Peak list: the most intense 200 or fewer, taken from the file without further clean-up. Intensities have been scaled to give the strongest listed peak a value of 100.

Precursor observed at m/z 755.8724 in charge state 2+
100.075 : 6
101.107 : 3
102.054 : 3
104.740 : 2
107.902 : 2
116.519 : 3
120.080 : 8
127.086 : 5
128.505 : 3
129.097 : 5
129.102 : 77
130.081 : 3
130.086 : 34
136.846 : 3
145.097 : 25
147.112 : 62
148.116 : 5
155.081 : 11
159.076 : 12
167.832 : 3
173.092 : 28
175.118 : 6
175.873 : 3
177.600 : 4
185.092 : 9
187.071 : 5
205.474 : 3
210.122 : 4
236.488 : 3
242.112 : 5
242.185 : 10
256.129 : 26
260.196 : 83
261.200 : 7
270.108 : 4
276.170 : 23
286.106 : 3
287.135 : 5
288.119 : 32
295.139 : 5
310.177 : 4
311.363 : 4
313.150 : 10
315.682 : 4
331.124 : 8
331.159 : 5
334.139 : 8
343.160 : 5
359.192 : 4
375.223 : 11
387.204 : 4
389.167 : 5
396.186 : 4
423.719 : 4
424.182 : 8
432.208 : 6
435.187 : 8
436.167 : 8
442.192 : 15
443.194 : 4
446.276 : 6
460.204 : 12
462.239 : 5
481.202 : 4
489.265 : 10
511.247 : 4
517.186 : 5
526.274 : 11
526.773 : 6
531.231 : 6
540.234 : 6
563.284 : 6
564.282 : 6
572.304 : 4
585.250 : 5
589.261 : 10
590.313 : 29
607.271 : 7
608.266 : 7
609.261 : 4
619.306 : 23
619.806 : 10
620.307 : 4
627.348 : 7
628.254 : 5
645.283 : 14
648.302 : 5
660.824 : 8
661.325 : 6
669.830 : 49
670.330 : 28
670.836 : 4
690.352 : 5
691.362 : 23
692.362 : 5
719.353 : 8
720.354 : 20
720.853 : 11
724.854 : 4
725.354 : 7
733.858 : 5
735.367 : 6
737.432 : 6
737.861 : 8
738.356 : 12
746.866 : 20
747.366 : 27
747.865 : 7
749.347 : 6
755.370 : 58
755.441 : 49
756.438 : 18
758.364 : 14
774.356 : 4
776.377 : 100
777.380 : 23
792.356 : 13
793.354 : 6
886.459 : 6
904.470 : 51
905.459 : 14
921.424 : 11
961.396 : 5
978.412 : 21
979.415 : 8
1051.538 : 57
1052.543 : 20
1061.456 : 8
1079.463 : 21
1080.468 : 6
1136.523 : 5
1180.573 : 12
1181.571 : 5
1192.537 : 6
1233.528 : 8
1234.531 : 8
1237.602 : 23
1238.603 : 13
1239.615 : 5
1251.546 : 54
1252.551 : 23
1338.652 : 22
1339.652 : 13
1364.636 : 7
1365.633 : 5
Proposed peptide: ATTGEFKGETNDLK - 99%
Modifications: none | Precursor error: -0.6 ppm | Cleavages seen: 13 of 13 | Peptide ends: one end was not made by the enzyme | Residues the ladder does not order: none
Peak labels: Imm-K 101.107, Imm-E 102.054, Imm-F 120.080, y1-H2O 129.102, y1-NH3 130.086, a2 145.097, y1 147.112, y1 M+1 148.116, b2-H2O 155.081, int(TG) 159.076, b2 173.092, int(GE) 187.071, y2-H2O 242.185, b3-H2O 256.129, y2 260.196, y2 M+1 261.200, int(TGE-H2O) 270.108, int(FK) 276.170, int(TGE) 288.119, b4-H2O 313.150, int(TND) 331.124, b4 331.159, int(GEF) 334.139, int(NDL) 343.160, y3 375.223, int(TTGE) 389.167, a5 432.208, int(TGEF) 435.187, b5-H2O 442.192, b5-H2O M+1 443.194, b5 460.204, y4 489.265, y9^2+ 526.274, y9^2+ M+1 526.773, y5-H2O 572.304, b6-H2O 589.261, y5 590.313, b6 607.271, y11^2+ 619.306, y11^2+ M+1 619.806, y11^2+ M+2 620.307, y12-H2O^2+ 660.824, y12-H2O^2+ M+1 661.325, y12^2+ 669.830, y12^2+ M+1 670.330, y12^2+ M+2 670.836, y6 719.353, y13^2+ 720.354, y13^2+ M+1 720.853, b7 735.367, p-H2O^2+ 746.866, p-H2O^2+ M+1 747.366, p-H2O^2+ M+2 747.865, y7-H2O 758.364, y7 776.377, y7 M+1 777.380, y8-H2O 886.459, y8 904.470, b9 921.424, y9 1051.538, y9 M+1 1052.543, b11 1136.523, y10 1180.573, y10 M+1 1181.571, b12-H2O 1233.528, b12-H2O M+1 1234.531, y11 1237.602, y11 M+1 1238.603, y11 M+2 1239.615, b12 1251.546, b12 M+1 1252.551, y12 1338.652, y12 M+1 1339.652, b13 1364.636, b13 M+1 1365.633

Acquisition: The biological source of the sample is Prevotella intermedia ATCC 25611 = DSM 20706. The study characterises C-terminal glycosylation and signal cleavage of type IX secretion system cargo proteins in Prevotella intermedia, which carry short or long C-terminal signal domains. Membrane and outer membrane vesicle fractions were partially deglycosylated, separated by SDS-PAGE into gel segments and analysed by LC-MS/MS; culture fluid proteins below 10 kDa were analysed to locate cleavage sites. Conditions of this sample: strain: ATCC 25611; medium: brain-heart infusion and tryptic soy broth with hemin, vitamin K and cysteine; time: 24 h growth. Protease used: trypsin. For these measurements the instrument was Orbitrap Fusion Lumos.